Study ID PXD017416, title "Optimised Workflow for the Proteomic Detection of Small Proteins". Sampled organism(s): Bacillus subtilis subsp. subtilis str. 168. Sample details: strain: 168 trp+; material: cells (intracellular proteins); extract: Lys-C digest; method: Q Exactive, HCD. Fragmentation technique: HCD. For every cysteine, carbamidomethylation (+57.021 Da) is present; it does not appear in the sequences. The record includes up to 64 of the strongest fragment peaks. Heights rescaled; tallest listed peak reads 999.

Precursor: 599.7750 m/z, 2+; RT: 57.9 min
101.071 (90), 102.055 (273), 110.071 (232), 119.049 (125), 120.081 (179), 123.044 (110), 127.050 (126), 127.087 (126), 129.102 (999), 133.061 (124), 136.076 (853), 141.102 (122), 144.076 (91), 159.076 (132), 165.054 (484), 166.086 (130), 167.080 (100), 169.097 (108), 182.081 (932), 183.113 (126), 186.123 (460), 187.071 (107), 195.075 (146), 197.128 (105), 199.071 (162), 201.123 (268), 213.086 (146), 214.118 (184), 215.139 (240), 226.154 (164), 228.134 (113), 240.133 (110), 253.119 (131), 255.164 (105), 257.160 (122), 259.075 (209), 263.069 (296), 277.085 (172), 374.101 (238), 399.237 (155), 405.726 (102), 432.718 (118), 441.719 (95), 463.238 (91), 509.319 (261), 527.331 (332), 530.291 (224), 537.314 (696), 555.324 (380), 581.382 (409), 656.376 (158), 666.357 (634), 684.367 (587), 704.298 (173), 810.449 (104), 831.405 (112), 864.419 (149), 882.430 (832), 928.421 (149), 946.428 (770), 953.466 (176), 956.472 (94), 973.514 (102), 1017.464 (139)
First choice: ELRGVEM(+15.99)DAY (0.99)
Modifications: oxidation on M7 | Share of listed intensity explained: 47% | Bonds covered: 6 of 9 | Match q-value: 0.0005 | Protein match: Large ribosomal subunit protein uL3 (rplC, P42920) | Organism: Bacillus subtilis | Residues the ladder does not order: E1-R3, G4-V5
Fragment ions: y1 (182.081) | Y immonium (136.076) | b8-CH4SO (882.430) | b8 (946.428) | b5-H2O (537.314) | b6-H2O (666.357) | b6 (684.367) | b5 (555.324) | a5 (527.331) | a1 (102.055) | a2 (215.139) | b9-CH4SO (953.466) | a6 (656.376) | b3 (399.237) | b8-H2O (928.421) | b9 (1017.464) | y2 (253.119) | b7 (831.405)